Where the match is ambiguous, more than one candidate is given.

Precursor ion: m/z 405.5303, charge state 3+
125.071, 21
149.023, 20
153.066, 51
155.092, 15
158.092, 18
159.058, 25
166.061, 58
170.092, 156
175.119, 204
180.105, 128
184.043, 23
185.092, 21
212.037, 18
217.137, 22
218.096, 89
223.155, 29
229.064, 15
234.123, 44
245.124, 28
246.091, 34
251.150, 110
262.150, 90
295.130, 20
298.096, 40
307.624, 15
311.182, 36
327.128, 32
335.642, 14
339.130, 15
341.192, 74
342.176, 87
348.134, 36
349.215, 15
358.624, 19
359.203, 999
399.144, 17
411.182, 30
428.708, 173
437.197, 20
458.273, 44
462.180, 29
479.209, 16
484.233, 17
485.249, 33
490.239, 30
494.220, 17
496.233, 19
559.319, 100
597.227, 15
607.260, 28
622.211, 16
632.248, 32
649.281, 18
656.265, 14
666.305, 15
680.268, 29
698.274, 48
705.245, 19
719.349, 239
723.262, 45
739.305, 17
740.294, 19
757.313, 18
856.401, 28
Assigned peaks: 175.119 (y1 +R); 262.150 (y2 +S); 359.203 (y3 +P); 180.105 (y3^2+); 458.273 (y4 +V); 559.319 (y5 +T); 719.349 (y6 +C[+57.0215]); 856.401 (y7 +H); 428.708 (y7^2+); 485.249 (y8^2+ +I); 246.091 (b2 +NM); 496.233 (b4 +IH); 656.265 (b5 +C[+57.0215]); 757.313 (b6 +T); 158.092 (y1-NH3); 245.124 (y2-NH3); 341.192 (y3-H2O); 342.176 (y3-NH3); 229.064 (b2-NH3); 479.209 (b4-NH3); 739.305 (b6-H2O); 218.096 (a2); 185.092 (int. PS); 223.155 (int. IH-CO); 251.150 (int. IH); 298.096 (int. HC[+57.0215]); 399.144 (int. HC[+57.0215]T); 411.182 (int. IHC[+57.0215])
Putative peptide: NMIHC[+57.0215]TVPSR [very high, 99%]
Mods: carbamidomethylation on C5; Precursor mass error: -0.4 ppm; Cleavages seen: 8 of 9; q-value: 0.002; Precursor neutral mass: 1213.569 Da

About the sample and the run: Species listed for the study: Naja mossambica and Naja nigricincta nigricincta. Proteomic identification of the crude venoms of two southern African spitting cobras, Naja mossambica and Naja nigricincta nigricincta. Venoms were analysed after silver-stained or unstained SDS-PAGE with in-gel digestion, after acetonitrile precipitation with in-solution digestion, or without digestion; unstained gel samples were re-run with precursor exclusion lists to increase identifications. Conditions of this sample: material: venom; extract: unstained SDS-PAGE, in-gel trypsin digestion; method: DDA re-run with precursor exclusion list. Protease for the digest: trypsin.